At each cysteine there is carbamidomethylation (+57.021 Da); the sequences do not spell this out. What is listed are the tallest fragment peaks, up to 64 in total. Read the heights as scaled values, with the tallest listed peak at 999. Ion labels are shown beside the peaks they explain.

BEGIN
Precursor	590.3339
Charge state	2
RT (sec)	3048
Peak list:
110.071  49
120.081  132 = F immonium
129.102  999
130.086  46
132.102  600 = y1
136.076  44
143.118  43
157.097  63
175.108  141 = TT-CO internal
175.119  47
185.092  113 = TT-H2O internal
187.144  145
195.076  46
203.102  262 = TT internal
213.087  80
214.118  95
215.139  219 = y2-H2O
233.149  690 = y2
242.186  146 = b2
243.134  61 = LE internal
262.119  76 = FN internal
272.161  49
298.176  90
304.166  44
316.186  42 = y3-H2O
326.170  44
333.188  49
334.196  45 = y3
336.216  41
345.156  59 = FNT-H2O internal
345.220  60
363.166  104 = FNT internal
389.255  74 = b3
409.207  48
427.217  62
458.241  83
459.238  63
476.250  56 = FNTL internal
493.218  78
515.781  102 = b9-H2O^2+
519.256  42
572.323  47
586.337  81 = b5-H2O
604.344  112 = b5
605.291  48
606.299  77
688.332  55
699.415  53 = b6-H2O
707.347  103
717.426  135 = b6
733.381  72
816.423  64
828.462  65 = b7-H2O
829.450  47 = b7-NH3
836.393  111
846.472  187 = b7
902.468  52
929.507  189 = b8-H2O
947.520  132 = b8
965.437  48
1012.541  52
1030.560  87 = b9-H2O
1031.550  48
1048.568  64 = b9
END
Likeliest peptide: IKFNTLETTL
Probability correct: 98%
Modifications: none
Calculated mass: 1178.6547 Da
Precursor error: -1.2 ppm
Share of listed intensity explained: 56%
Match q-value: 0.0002
Observed mass: 1178.653 Da
Residues the ladder does not order: I1-K2, N4-T5

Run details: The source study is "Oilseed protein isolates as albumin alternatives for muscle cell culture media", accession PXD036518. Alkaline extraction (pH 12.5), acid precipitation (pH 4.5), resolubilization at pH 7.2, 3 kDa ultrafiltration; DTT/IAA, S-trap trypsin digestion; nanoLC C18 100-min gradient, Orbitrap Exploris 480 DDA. Sample conditions: organism: Brassica napus; material: rapeseed protein isolate; extract: alkaline extraction, acid precipitation, soluble at pH 7.2, ultrafiltration 3 kDa. Cleaved with trypsin. Acquisition details: instrument Orbitrap Exploris 480, fragmentation HCD.